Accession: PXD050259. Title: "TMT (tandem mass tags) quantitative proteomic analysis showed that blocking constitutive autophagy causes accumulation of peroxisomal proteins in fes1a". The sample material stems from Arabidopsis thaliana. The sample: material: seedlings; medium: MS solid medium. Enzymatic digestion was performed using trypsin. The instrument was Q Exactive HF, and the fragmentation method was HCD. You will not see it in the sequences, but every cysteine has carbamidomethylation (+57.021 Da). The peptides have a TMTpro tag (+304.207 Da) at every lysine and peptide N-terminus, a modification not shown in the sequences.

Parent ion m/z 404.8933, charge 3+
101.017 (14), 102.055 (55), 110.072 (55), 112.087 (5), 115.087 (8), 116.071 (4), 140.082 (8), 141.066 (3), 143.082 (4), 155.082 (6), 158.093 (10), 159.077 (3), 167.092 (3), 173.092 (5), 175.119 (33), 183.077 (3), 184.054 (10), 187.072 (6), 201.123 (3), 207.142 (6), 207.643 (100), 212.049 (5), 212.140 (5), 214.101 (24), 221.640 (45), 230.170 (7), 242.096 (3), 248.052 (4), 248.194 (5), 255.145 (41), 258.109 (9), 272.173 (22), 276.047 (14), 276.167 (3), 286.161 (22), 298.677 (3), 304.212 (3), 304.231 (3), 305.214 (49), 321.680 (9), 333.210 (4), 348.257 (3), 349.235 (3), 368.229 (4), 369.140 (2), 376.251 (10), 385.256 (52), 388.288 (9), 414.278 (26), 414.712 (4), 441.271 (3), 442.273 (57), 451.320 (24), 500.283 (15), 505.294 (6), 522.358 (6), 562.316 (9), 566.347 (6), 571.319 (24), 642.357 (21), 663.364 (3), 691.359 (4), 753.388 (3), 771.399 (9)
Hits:
1. HEAADLPR [near certain]
PTMs: only the fixed ones; Monoisotopic mass: 1211.6583 Da; Intensity explained: 64%; Backbone bonds with an ion: 7 of 7; Precursor neutral mass: 1211.658 Da; Order not fixed by the main ion series: none
Assignments:
ion	m/z
immonium E	102.06
immonium H	110.07
immonium R-NH3	112.09
int(AA-CO)	115.09
int(AA)	143.08
y1-NH3	158.09
int(AD-CO)	159.08
y1	175.12
int(AD)	187.07
b1++	221.64
y2-NH3	255.15
int(AAD)	258.11
y2	272.17
b2++	286.16
tag ion	305.21
b3++	321.68
y3-NH3	368.23
y3	385.26
a1	414.28
b5++	414.71
b1	442.27
y4	500.28
b2	571.32
b3	642.36
y7-H2O	753.39
y7	771.40